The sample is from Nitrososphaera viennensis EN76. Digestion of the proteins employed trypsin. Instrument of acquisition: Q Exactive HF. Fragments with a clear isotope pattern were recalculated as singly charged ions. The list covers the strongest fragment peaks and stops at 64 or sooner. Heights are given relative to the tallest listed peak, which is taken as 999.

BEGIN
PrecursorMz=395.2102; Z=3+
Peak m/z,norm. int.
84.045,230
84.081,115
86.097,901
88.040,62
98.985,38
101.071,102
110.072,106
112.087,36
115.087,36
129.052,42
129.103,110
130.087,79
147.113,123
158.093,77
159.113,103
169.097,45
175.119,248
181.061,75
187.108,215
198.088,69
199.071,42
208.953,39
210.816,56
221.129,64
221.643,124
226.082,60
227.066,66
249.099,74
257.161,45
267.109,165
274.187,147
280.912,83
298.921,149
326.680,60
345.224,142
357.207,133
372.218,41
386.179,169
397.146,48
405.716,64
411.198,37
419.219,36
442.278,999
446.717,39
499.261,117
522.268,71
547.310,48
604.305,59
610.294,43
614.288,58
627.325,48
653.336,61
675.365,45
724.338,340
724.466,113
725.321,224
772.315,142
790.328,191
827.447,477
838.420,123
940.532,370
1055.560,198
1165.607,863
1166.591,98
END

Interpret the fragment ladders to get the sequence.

A neutral mass of 1182.609 Da follows from the precursor at m/z 395.2102 with charge 3+.

y series read C-terminus first; origin at water plus a proton (19.018):
y1 175.119: +156.101 = R
y2 274.187: +99.068 = V
y3 345.224: +71.037 = A
y4 442.278: +97.054 = P
y? 827.447: +385.169 = unidentified residues
y? 940.532: +113.085 = L/I
y? 1055.560: +115.028 = D
How far from the last y ion to MH+? 128.06 = Q

Together the steps give QDL{385.169}PAVR, with each open stretch written as its mass. Each L may be isoleucine.

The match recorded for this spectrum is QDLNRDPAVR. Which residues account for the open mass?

NRD weighs 385.171, for the gap of 385.169.
Its calculated mass is 1182.611 Da, and the precursor gives 1182.609.

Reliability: almost certain
Identified fragments: 175.119 (y1), 274.187 (y2), 345.224 (y3), 442.278 (y4), 221.643 (y4 2+), 357.207 (y6 2+), 827.447 (y7), 940.532 (y8), 1055.560 (y9), 627.325 (b5), 158.093 (y1-NH3), 257.161 (y2-NH3), 405.716 (y7-NH3 2+), 226.082 (b2-H2O), 227.066 (b2-NH3), 610.294 (b5-NH3), 724.338 (b6-H2O), 725.321 (b6-NH3), 411.198 (b7-H2O 2+), 446.717 (b8-H2O 2+), 101.071 (a1), 169.097 (PA internal), 386.179 (NRD internal), 499.261 (DLNR internal), 84.045 (imm Q-NH3), 86.097 (imm L/I), 88.040 (imm D), 112.087 (imm R-NH3)